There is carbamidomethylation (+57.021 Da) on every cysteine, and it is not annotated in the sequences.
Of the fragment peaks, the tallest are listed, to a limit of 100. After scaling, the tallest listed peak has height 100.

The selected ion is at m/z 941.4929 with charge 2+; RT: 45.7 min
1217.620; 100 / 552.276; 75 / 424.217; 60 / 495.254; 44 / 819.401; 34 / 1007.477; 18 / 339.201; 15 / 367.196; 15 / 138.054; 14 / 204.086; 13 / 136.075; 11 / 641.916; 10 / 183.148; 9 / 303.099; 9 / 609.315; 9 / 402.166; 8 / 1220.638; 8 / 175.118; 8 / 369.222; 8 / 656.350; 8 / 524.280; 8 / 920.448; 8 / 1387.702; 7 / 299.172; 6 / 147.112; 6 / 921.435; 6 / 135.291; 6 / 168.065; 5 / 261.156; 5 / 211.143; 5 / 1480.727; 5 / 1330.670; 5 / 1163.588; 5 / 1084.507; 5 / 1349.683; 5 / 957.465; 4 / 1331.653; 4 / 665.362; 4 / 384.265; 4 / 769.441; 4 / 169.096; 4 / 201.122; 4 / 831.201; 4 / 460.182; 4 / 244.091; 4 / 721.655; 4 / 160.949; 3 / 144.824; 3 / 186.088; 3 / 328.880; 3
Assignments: 147.112 = y1, 261.156 = y2, 819.401 = y7, 920.448 = y8, 1007.477 = y9, 1217.620 = y11, 609.315 = y11^2+, 1387.702 = y13, 367.196 = b4, 424.217 = b5, 495.254 = b6, 552.276 = b7, 665.362 = b8, 339.201 = a4, 524.280 = a7, 183.148 = internal-LP-CO, 186.088 = internal-GAG, 201.122 = internal-IS, 211.143 = internal-LP, 299.172 = internal-LGAG, 460.182 = internal-TPCT
Plausible peptides:
* [-17.0265]-QAALGAGLPISTPCTTVNK | secure, 99%
Mods: cyclisation to pyroglutamate on the N-terminus
Elemental formula: C81H136N22O27S
Theoretical neutral mass: 1880.9666 Da
Error: +2.5 ppm
Matched intensity: 71%
Bond coverage: 10 of 18
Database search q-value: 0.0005
From protein: Acetyl-CoA acetyltransferase, mitochondrial (ACAT1, A0A8C0YWR8)
Residues: 112-130
Taxon: Canis lupus
Residues whose order the peaks leave open: Q1-L4, P9-I10, P13-V17

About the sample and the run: Derived from Canis lupus lupus. Recorded for this sample: material: periodontal ligament stem cells. Digestion enzyme: trypsin. The mass spectrometer used for acquisition was Q Exactive.